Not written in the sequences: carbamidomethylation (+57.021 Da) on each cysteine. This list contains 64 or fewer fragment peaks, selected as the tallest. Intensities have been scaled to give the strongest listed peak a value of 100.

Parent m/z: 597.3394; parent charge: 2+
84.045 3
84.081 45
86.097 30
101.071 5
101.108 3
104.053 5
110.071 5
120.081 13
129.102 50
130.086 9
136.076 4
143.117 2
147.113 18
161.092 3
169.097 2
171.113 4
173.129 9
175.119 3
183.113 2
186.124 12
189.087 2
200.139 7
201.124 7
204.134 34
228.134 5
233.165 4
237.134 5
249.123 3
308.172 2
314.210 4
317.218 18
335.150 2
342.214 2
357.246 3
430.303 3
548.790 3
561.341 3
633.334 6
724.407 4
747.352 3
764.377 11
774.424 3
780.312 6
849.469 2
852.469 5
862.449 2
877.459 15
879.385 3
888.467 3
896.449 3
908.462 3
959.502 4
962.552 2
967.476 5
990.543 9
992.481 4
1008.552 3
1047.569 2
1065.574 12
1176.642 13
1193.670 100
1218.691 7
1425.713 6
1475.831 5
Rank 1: KGGVQYMILGK
ID confidence: 99%
Also possible: n/a
Modified residues: none | Elemental formula: C54H92N14O14S | Monoisotopic mass: 1192.6638 Da | Explained intensity: 73% | Backbone bonds with an ion: 9 of 10 | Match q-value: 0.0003 | Protein match: Metalloendopeptidase (NEMVEDRAFT_v1g81511, A7RH19) | Protein positions: 49-59 | Measured neutral mass: 1192.664 Da
Assignments: Imm-Q-17 (84.05); Imm-K-17 (84.08); Imm-L/I (86.10); Imm-Q (101.07); a1 (101.11); Imm-M (104.05); y1-18 (129.10); y1-17 (130.09); Imm-Y (136.08); y1 (147.11); b2-17 (169.10); b2 (186.12); y2 (204.13); y3 (317.22); b4 (342.21); y4 (430.30); y5 (561.34); b6 (633.33); y6 (724.41); b7-17 (747.35); b7 (764.38); a8 (849.47); y7 (852.47); b8 (877.46); a9 (962.55); b9 (990.54); y9 (1008.55); b10 (1047.57); y10 (1065.57); precursor (1193.67)

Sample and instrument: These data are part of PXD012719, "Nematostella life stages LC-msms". This sample is of Nematostella vectensis origin. The protein sample was treated with trypsin for digestion. Analysis was carried out on Q Exactive. Note that fragments of known charge are reported as if singly charged.